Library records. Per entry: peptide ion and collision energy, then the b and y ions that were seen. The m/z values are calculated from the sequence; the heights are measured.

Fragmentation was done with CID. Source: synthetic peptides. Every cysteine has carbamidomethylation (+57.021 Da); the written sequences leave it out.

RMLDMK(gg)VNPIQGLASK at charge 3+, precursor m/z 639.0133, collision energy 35
(234.145, 3) y2
(288.149, 4) b2
(305.182, 7) y3
(358.719, 2) y7²⁺
(401.233, 11) b3
(407.245, 28) y8²⁺
(418.266, 4) y4
(445.223, 11) b6²⁺
(464.267, 13) y9²⁺
(475.287, 22) y5
(494.757, 17) b7²⁺
(513.801, 2) y10²⁺
(516.260, 33) b4
(551.778, 27) b8²⁺
(600.305, 8) b9²⁺
(603.346, 31) y6
(647.300, 34) b5
(656.847, 13) b10²⁺
(700.390, 12) y12²⁺
(716.430, 9) y7
(720.876, 7) b11²⁺
(749.387, 3) b12²⁺
(757.903, 4) y13²⁺
(805.929, 11) b13²⁺
(813.483, 100) y8
(814.445, 32) y14²⁺
(841.447, 11) b14²⁺
(879.966, 3) y15²⁺
(884.964, 5) b15²⁺
(889.438, 12) b6
(927.526, 48) y9
(988.507, 12) b7
(1026.594, 11) y10
(1102.550, 9) b8

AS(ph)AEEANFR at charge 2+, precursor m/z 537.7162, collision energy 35
(175.119, 12) y1
(239.043, 12) b2
(310.080, 88) b3
(322.187, 47) y2
(383.180, 5) y6²⁺
(418.698, 9) y7²⁺
(436.230, 65) y3
(439.122, 32) b4
(502.198, 9) y8²⁺
(507.267, 100) y4
(568.165, 21) b5
(636.310, 96) y5
(639.202, 8) b6
(753.245, 12) b7
(765.353, 40) y6
(836.390, 27) y7
(900.313, 3) b8

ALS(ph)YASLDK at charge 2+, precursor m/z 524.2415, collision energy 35
(185.128, 30) b2
(262.140, 11) y2
(352.127, 15) b3
(375.224, 11) y3
(432.181, 39) y7²⁺
(462.256, 37) y4
(488.723, 35) y8²⁺
(515.190, 46) b4
(533.293, 34) y5
(586.227, 3) b5
(673.259, 1) b6
(696.356, 32) y6
(863.355, 100) y7
(901.370, 6) b8

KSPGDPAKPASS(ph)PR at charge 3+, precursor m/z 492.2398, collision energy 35
(175.119, 6) y1
(216.134, 8) b2
(272.172, 100) y2
(299.123, 1) y5²⁺
(347.650, 35) y6²⁺
(391.214, 2) b8²⁺
(411.697, 7) y7²⁺
(439.170, 3) y3
(439.740, 1) b9²⁺
(447.216, 28) y8²⁺
(475.259, 5) b10²⁺
(485.235, 37) b5
(495.742, 7) y9²⁺
(526.202, 3) y4
(553.255, 46) y10²⁺
(581.766, 24) y11²⁺
(582.288, 4) b6
(597.239, 8) y5
(602.274, 11) b12²⁺
(630.293, 53) y12²⁺
(653.325, 20) b7
(673.809, 51) y13²⁺
(694.292, 50) y6
(781.420, 13) b8
(822.387, 1) y7
(990.477, 2) y9

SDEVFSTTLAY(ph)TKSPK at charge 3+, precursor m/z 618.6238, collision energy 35
(203.066, 8) b2
(331.198, 4) y3
(332.109, 11) b3
(402.189, 2) y6²⁺
(431.177, 10) b4
(437.707, 1) y7²⁺
(544.773, 1) y9²⁺
(560.340, 2) y5
(578.246, 3) b5
(595.297, 4) y10²⁺
(638.813, 15) y11²⁺
(712.347, 100) y12²⁺
(761.881, 44) y13²⁺
(803.370, 2) y6
(826.403, 72) y14²⁺
(874.407, 3) y7
(883.916, 4) y15²⁺

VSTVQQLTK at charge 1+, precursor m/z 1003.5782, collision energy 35
(361.245, 19) y3
(387.224, 13) b4
(489.303, 85) y4
(515.282, 24) b5
(617.362, 94) y5
(643.341, 60) b6
(716.430, 63) y6
(756.425, 100) b7
(817.478, 85) y7
(857.473, 40) b8
(904.510, 30) y8

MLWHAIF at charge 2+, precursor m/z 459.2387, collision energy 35
(166.086, 25) y1
(245.132, 7) b2
(279.170, 2) y2
(320.157, 1) b5²⁺
(376.699, 12) b6²⁺
(393.719, 2) y6²⁺
(431.211, 17) b3
(487.266, 2) y4
(568.270, 2) b4
(639.307, 7) b5
(673.346, 29) y5
(752.391, 100) b6
(786.430, 9) y6

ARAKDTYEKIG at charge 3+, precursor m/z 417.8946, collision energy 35
(189.123, 18) y2
(214.142, 4) b4²⁺
(228.146, 7) b2
(271.656, 57) b5²⁺
(299.183, 9) b3
(305.166, 7) y5²⁺
(317.218, 10) y3
(322.180, 21) b6²⁺
(355.690, 13) y6²⁺
(403.711, 21) b7²⁺
(413.203, 3) y7²⁺
(427.278, 36) b4
(446.261, 42) y4
(468.233, 10) b8²⁺
(477.251, 6) y8²⁺
(512.769, 6) y9²⁺
(532.280, 100) b9²⁺
(542.305, 31) b5
(588.822, 16) b10²⁺
(590.820, 1) y10²⁺
(609.324, 39) y5
(643.352, 3) b6
(710.372, 13) y6
(806.416, 4) b7
(825.399, 1) y7
(935.458, 15) b8

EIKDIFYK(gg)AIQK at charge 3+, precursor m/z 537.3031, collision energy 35
(243.134, 14) b2
(275.171, 23) y2
(351.219, 48) y5²⁺
(371.229, 4) b3
(373.708, 2) b6²⁺
(388.255, 33) y3
(432.751, 92) y6²⁺
(455.239, 8) b7²⁺
(459.293, 100) y4
(486.256, 12) b4
(506.285, 44) y7²⁺
(562.827, 46) y8²⁺
(576.308, 6) b8²⁺
(599.340, 7) b5
(611.827, 8) b9²⁺
(620.340, 7) y9²⁺
(668.369, 20) b10²⁺
(684.388, 35) y10²⁺
(701.430, 75) y5
(732.398, 25) b11²⁺
(740.930, 4) y11²⁺
(746.408, 13) b6
(864.494, 39) y6
(909.472, 11) b7
(1011.562, 1) y7

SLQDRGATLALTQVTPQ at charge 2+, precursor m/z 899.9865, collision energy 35
(345.177, 19) y3
(444.245, 3) y4
(572.304, 7) y5
(600.310, 3) b5
(614.338, 7) b12²⁺
(657.331, 2) b6
(673.352, 12) y6
(678.367, 3) b13²⁺
(727.902, 8) b14²⁺
(728.369, 14) b7
(778.426, 32) b15²⁺
(786.436, 11) y7
(799.928, 3) y15²⁺
(826.952, 6) b16²⁺
(829.416, 9) b8
(857.473, 16) y8
(942.500, 36) b9
(970.557, 5) y9
(1013.537, 31) b10
(1071.604, 4) y10
(1126.621, 38) b11
(1227.669, 21) b12
(1355.764, 15) y13
(1454.796, 46) b14
(1555.844, 100) b15

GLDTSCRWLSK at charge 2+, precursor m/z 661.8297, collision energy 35
(234.145, 20) y2
(286.140, 4) b3
(347.229, 6) y3
(387.187, 4) b4
(425.224, 2) y6²⁺
(468.740, 3) y7²⁺
(474.219, 7) b5
(488.719, 5) b8²⁺
(519.263, 100) y8²⁺
(533.308, 12) y4
(545.261, 4) b9²⁺
(576.777, 49) y9²⁺
(588.777, 6) b10²⁺
(633.319, 27) y10²⁺
(634.250, 19) b6
(689.409, 10) y5
(790.351, 15) b7
(849.440, 16) y6
(936.472, 21) y7
(976.431, 20) b8
(1037.520, 12) y8
(1089.515, 93) b9
(1152.547, 13) y9
(1176.547, 36) b10

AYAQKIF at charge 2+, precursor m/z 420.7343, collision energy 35
(166.086, 19) y1
(235.108, 39) b2
(279.170, 2) y2
(303.684, 4) y5²⁺
(306.145, 9) b3
(338.195, 3) b6²⁺
(385.216, 9) y6²⁺
(407.265, 5) y3
(434.203, 2) b4
(535.324, 15) y4
(562.298, 5) b5
(606.361, 100) y5
(675.382, 39) b6
(769.424, 1) y6

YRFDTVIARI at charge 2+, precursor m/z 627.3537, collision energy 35
(320.172, 2) b2
(359.240, 1) y3
(472.324, 3) y4
(561.806, 12) b9²⁺
(571.393, 100) y5
(582.267, 17) b4
(672.440, 16) y6
(782.383, 3) b6
(787.467, 2) y7
(895.467, 4) b7
(934.536, 7) y8
(966.504, 3) b8

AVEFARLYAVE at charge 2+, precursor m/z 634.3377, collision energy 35
(247.129, 13) y2
(300.155, 2) b3
(318.166, 16) y3
(375.711, 1) y6²⁺
(394.227, 6) b7²⁺
(447.224, 4) b4
(475.758, 7) b8²⁺
(481.229, 19) y4
(511.277, 39) b9²⁺
(518.261, 3) b5
(549.285, 15) y9²⁺
(560.811, 93) b10²⁺
(594.313, 8) y5
(598.819, 10) y10²⁺
(674.362, 6) b6
(750.414, 6) y6
(787.446, 100) b7
(821.452, 7) y7
(950.509, 54) b8
(968.520, 8) y8
(1021.547, 65) b9
(1097.563, 4) y9
(1120.615, 34) b10